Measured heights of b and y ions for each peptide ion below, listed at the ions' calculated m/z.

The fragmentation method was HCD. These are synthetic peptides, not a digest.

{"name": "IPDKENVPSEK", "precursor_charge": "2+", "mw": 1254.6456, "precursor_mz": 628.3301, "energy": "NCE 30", "mass_to_charge": [147.113, 211.144, 276.155, 326.171, 363.187, 454.266, 460.240, 465.748, 523.262, 559.309, 571.788, 583.309, 673.352, 697.352, 796.420, 802.394, 930.489, 1045.516, 1109.547, 1142.569], "relInt": [5, 3, 2, 2, 2, 2, 22, 6, 6, 2, 100, 1, 4, 1, 10, 8, 5, 11, 2, 8], "assignment": ["y1", "b2", "y2", "b3", "y3", "b4", "y4", "y8++", "y9++", "y5", "y10++", "b5", "y6", "b6", "b7", "y7", "y8", "y9", "b10", "y10"]}

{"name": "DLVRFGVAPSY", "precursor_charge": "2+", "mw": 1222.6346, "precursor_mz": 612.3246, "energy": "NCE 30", "mass_to_charge": [182.081, 269.113, 344.692, 366.166, 394.227, 429.745, 437.203, 484.288, 631.356, 688.378, 787.446, 858.483, 1042.568], "relInt": [7, 18, 3, 91, 4, 1, 21, 4, 4, 14, 39, 100, 4], "assignment": ["y1", "y2", "b6++", "y3", "b7++", "b8++", "y4", "b4", "b5", "b6", "b7", "b8", "b10"]}

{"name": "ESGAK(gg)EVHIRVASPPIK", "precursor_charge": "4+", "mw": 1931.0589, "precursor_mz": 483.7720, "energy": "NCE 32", "mass_to_charge": [147.113, 217.082, 227.655, 260.197, 357.250, 373.233, 406.256, 434.274, 449.270, 454.302, 490.816, 493.595, 529.982, 541.334, 553.662, 559.346, 572.669, 587.278, 601.679, 608.880, 612.372, 673.401, 711.440, 739.889, 794.470, 829.989, 867.541], "relInt": [91, 6, 5, 8, 14, 23, 17, 9, 4, 30, 44, 2, 26, 8, 58, 100, 31, 3, 19, 42, 3, 67, 3, 11, 11, 4, 3], "assignment": ["y1", "b2", "y4++", "y2", "y3", "y10+++", "y11+++", "y8++", "y12+++", "y4", "y9++", "b13+++", "y13+++", "y5", "y14+++", "y10++", "y15+++", "b5", "y16+++", "y11++", "y6", "y12++", "y7", "b13++", "y13++", "y14++", "y8"]}

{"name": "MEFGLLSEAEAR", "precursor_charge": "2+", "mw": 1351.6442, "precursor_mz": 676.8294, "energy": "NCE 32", "mass_to_charge": [175.119, 246.156, 261.090, 375.199, 408.159, 446.236, 465.180, 575.278, 578.264, 662.310, 775.394, 888.479, 945.500, 1092.568, 1221.611], "relInt": [8, 17, 62, 4, 6, 18, 8, 18, 4, 96, 100, 25, 71, 77, 10], "assignment": ["y1", "y2", "b2", "y3", "b3", "y4", "b4", "y5", "b5", "y6", "y7", "y8", "y9", "y10", "y11"]}

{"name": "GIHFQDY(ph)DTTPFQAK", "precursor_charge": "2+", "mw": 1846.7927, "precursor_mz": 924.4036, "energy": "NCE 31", "mass_to_charge": [147.113, 218.150, 308.172, 346.208, 455.240, 493.277, 583.299, 590.330, 691.377, 698.326, 792.425, 839.351, 851.351, 941.355, 1056.382, 1150.482, 1157.430, 1258.478, 1265.509, 1502.599, 1540.636, 1630.657], "relInt": [12, 25, 87, 21, 19, 8, 16, 100, 10, 13, 18, 60, 3, 10, 15, 14, 9, 27, 16, 8, 26, 3], "assignment": ["y1", "y2", "b3", "y3", "b4", "y4", "b5", "y5", "y6", "b6", "y7", "y13++", "b14++", "b7", "b8", "y9", "b9", "b10", "y10", "b12", "y12", "b13"]}

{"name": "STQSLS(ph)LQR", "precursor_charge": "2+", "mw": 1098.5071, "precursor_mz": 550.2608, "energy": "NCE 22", "mass_to_charge": [175.119, 189.087, 303.178, 317.146, 404.178, 416.262, 456.221, 506.745, 517.262, 583.260, 696.344, 783.376, 911.435], "relInt": [28, 67, 16, 11, 16, 13, 100, 17, 8, 50, 15, 93, 29], "assignment": ["y1", "b2", "y2", "b3", "b4", "y3", "y7++", "y8++", "b5", "y4", "y5", "y6", "y7"]}

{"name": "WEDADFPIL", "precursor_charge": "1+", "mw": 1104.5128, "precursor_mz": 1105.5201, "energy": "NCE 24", "mass_to_charge": [316.129, 342.239, 431.156, 489.307, 502.193, 604.334, 617.220, 764.289, 790.398, 861.341, 974.425], "relInt": [3, 34, 6, 27, 3, 3, 12, 100, 4, 9, 28], "assignment": ["b2", "y3", "b3", "y4", "b4", "y5", "b5", "b6", "y7", "b7", "b8"]}

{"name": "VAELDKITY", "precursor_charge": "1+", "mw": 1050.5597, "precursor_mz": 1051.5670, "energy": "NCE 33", "mass_to_charge": [171.113, 283.129, 300.155, 413.239, 524.308, 528.266, 639.335, 656.361, 752.419, 769.445, 870.493], "relInt": [35, 4, 88, 26, 15, 54, 10, 37, 4, 100, 22], "assignment": ["b2", "y2", "b3", "b4", "y4", "b5", "y5", "b6", "y6", "b7", "b8"]}

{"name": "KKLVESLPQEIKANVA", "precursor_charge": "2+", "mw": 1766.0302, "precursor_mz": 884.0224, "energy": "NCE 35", "mass_to_charge": [189.123, 257.197, 303.166, 370.281, 469.350, 485.272, 502.298, 512.313, 576.835, 598.392, 615.382, 633.377, 685.424, 697.424, 732.943, 744.425, 789.964, 798.508, 839.499, 895.561, 969.536, 1023.620, 1082.620, 1152.662, 1169.652, 1265.746, 1298.695], "relInt": [9, 63, 4, 50, 35, 19, 70, 9, 26, 30, 20, 6, 26, 6, 24, 6, 19, 100, 13, 6, 52, 13, 6, 37, 6, 26, 6], "assignment": ["y2", "b2", "y3", "b3", "b4", "y9++", "y5", "b9++", "b10++", "b5", "y6", "b11++", "b6", "b12++", "b13++", "y7", "b14++", "b7", "b15++", "b8", "y9", "b9", "y10", "b10", "y11", "b11", "y12"]}

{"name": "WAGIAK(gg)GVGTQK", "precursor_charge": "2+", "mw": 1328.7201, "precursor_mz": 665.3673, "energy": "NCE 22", "mass_to_charge": [147.113, 258.124, 315.145, 376.219, 428.229, 433.241, 499.266, 536.809, 572.328, 589.330, 741.404, 831.468, 897.494, 902.505, 1072.611, 1143.648, 1183.622], "relInt": [20, 32, 27, 17, 35, 36, 13, 89, 18, 66, 38, 36, 33, 100, 63, 14, 14], "assignment": ["y1", "b2", "b3", "y3", "b4", "y4", "b5", "y10++", "y11++", "y6", "b6", "y7", "b8", "y8", "y10", "y11", "b11"]}